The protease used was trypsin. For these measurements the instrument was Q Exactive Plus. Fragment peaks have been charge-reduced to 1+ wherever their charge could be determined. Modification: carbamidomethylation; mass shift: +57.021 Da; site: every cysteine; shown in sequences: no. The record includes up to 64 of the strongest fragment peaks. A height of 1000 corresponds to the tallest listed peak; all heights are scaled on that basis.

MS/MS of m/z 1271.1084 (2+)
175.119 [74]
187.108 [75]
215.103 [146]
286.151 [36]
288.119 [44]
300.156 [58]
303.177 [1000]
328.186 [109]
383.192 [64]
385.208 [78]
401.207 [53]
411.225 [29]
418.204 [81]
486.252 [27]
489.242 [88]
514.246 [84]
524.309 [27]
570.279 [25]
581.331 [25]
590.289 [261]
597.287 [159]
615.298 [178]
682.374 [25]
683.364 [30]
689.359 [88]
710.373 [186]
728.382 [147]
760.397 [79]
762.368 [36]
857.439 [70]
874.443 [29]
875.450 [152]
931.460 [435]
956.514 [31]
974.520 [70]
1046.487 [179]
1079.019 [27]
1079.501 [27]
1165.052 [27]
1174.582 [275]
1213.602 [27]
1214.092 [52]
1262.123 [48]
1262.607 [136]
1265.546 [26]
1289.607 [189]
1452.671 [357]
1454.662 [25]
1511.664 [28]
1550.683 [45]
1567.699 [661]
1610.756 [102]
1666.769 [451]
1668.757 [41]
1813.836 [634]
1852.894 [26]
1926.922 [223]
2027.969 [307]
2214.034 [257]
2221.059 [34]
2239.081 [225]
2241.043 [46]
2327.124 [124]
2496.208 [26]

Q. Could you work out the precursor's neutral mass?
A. The neutral mass is 2540.202 Da, from (m/z − 1.00728) × 2.

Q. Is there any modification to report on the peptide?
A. No.

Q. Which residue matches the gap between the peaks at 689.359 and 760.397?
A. Spacing 71.038 -> alanine (A), residue mass 71.037.

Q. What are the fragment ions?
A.
ion	m/z
y1	175.119
a2	187.108
b2	215.103
y2-17	286.151
int. GET	288.119
int. LGE	300.156
y2	303.177
b3	328.186
b4	385.208
y3	418.204
y4	489.242
b5	514.246
y5	590.289
b6-18	597.287
b6	615.298
y6	689.359
b7-18	710.373
b7	728.382
y7	760.397
b8-18	857.439
y8	874.443
b8	875.450
y9	931.460
b9-18	956.514
b9	974.520
y10	1046.487
y11	1174.582
y22^2	1213.602
parent-17^2	1262.607
y12	1289.607
y13	1452.671
y14-17	1550.683
y14	1567.699
b14	1610.756
y15	1666.769
y16	1813.836
y17	1926.922
y18	2027.969
y20	2214.034
y21	2327.124

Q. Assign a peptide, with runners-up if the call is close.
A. DVLGETLFVDYDKDGNAVTADQR
Est. probability: 99%

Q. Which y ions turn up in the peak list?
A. y1, y2, y3, y4, y5, y6, y7, y8, y9, y10, y11, y12, y13, y14, y15, y16, y17, y18, y20, y21 and y22.